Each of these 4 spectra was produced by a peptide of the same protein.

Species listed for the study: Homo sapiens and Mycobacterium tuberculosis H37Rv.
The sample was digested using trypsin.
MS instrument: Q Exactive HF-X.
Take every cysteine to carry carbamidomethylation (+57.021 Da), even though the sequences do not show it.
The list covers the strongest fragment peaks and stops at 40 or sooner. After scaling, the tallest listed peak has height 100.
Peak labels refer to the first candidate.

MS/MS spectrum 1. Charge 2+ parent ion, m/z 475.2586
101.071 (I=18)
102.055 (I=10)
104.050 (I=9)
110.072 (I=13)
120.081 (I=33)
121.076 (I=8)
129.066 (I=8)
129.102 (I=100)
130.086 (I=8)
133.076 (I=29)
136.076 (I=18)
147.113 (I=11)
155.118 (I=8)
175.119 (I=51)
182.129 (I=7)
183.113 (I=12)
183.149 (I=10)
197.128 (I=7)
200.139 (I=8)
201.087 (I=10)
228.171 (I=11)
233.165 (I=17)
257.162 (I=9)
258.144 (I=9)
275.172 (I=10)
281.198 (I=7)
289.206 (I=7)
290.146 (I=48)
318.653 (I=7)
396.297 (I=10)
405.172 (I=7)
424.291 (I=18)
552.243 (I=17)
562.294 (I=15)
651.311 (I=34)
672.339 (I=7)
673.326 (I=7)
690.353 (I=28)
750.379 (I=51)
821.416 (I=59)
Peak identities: {"y1": 175.119, "y2": 290.146, "y3": 405.172, "y4": 552.243, "y5": 651.311, "y6": 750.379, "y7": 821.416, "b2": 200.139, "b2-H2O": 182.129, "b2-NH3": 183.113, "b3-H2O": 281.198, "imm. F": 120.081}
Call: KAVVFDDR 0.99

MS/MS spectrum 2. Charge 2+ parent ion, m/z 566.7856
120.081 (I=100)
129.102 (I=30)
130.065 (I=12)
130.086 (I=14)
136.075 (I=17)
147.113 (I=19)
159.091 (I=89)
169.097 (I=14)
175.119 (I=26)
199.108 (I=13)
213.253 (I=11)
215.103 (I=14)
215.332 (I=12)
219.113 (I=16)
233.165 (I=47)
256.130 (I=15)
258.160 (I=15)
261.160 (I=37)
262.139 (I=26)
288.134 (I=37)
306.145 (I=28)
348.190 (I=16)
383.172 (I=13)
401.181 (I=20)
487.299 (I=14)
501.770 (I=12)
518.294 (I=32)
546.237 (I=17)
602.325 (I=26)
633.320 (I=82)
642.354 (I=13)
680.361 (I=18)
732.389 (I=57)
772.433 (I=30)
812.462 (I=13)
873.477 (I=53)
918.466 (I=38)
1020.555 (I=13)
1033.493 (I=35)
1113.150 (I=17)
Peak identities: {"y1": 175.119, "y4": 518.294, "y5": 633.320, "y6": 732.389, "y7": 918.466, "y8": 1033.493, "b2": 215.103, "b3": 401.181, "b3-H2O": 383.172, "imm. W": 159.091}
Call: VDWVDEITR 0.99
Probable co-eluting peptide: LFTGIDALAGR (2+), giving b2 261.160, y5 487.299, y6 602.325, y8 772.433, y9 873.477

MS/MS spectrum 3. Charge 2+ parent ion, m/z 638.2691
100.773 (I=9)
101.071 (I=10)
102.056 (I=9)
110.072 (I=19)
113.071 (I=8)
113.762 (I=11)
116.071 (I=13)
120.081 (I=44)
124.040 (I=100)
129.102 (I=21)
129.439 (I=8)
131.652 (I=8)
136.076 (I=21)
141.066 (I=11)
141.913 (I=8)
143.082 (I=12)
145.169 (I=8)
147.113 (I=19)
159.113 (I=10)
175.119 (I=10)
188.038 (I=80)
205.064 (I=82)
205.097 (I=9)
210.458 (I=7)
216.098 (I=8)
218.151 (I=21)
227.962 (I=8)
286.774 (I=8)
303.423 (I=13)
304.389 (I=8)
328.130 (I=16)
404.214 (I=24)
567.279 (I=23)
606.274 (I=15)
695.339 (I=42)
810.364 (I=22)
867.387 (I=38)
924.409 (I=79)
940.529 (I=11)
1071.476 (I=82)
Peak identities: {"y1": 147.113, "y2": 218.151, "y4": 404.214, "y5": 567.279, "y7": 695.339, "y8": 810.364, "y9": 867.387, "y10": 924.409, "y11": 1071.476, "b2": 205.064, "y1-H2O": 129.102, "b2-CH4SO": 141.066, "p-CH4SO++": 606.274, "int. FG": 205.097, "imm. E": 102.056, "imm. F": 120.081, "imm. Y": 136.076}
Call: GM(+15.99)FGGDGAYGEAK 0.99

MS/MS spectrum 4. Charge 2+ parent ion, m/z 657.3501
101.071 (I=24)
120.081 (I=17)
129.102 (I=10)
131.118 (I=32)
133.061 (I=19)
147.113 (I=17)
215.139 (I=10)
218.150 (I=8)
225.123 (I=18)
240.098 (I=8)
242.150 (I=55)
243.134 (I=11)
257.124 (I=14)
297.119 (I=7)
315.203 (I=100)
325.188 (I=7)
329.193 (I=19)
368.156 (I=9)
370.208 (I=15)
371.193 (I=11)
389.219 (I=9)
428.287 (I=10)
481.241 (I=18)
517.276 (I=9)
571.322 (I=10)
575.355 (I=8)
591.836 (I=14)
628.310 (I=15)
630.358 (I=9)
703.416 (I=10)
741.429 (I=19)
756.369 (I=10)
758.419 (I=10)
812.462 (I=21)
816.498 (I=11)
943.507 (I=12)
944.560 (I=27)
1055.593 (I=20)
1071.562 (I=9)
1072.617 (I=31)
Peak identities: {"y3": 329.193, "y5": 571.322, "y7": 741.429, "y8": 812.462, "y9": 943.507, "y10": 1071.562, "b2": 243.134, "b3": 371.193, "b2-H2O": 225.123, "a2": 215.139, "imm. Q": 101.071}
Call: IEQMAGLLEPGR 0.99
Probable co-eluting peptide: IQQGALQFIPAK (2+), giving y1 147.113, y2 218.150, b2 242.150, y3 315.203, b3 370.208, y4 428.287, y5 575.355, y6 703.416, y7 816.498, y9 944.560, y10 1072.617

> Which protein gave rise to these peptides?
Probable fatty acid synthase Fas (Fatty acid synthetase) (fas, P95029, Mycobacterium tuberculosis).